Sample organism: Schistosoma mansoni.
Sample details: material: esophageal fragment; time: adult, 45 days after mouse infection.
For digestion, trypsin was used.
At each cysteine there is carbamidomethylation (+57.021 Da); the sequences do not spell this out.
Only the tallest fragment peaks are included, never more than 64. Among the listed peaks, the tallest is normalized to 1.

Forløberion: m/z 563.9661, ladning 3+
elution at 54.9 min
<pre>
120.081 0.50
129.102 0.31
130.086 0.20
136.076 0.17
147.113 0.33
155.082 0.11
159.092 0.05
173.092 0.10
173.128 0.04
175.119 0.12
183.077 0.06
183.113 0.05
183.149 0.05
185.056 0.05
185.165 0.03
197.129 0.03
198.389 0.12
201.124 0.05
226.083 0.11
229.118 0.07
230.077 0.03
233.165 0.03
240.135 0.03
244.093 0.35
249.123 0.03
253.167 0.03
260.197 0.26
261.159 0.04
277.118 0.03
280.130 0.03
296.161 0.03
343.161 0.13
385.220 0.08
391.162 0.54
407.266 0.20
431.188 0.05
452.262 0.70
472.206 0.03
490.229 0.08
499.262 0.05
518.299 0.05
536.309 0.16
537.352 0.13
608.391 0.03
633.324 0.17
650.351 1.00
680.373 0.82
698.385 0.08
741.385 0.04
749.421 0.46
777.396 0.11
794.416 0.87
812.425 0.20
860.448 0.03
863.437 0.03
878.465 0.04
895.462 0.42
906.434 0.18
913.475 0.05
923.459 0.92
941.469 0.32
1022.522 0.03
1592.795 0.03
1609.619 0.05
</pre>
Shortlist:
* EALRLDNEVNEFIK (confidence 99%)
Modifications: none | Elemental formula: C74H120N20O25 | Precursor error: +1.8 ppm | Intensity explained: 83% | Bonds covered: 8 of 13 | Protein: Alanine--tRNA ligase (G4VNT2) | Location: 768-781 | Protein's organism: Schistosoma mansoni | Precursor neutral mass: 1688.876 Da | Stretches of unproven order: E1-D6
Peak annotations: Imm-F 120.081, y1-H2O 129.102, y1-NH3 130.086, y1 147.113, a2 173.092, b2-H2O 183.077, int(LD-CO) 201.124, int(NE-H2O) 226.083, int(LD) 229.118, int(DN) 230.077, int(FI-CO) 233.165, int(NE) 244.093, int(EF-CO) 249.123, y2 260.197, int(FI) 261.159, int(EF) 277.118, b3-H2O 296.161, int(LDN) 343.161, int(RLD) 385.220, int(NEF) 391.162, y3 407.266, b4-H2O 452.262, int(LDNE) 472.206, int(VNEF) 490.229, int(RLDN) 499.262, y4-H2O 518.299, y4 536.309, y5-NH3 633.324, y5 650.351, b6-H2O 680.373, b6 698.385, y6 749.421, b7-H2O 794.416, b7 812.425, y7-H2O 860.448, y7 878.465, a8 913.475, b8-H2O 923.459, b8 941.469, b9-H2O 1022.522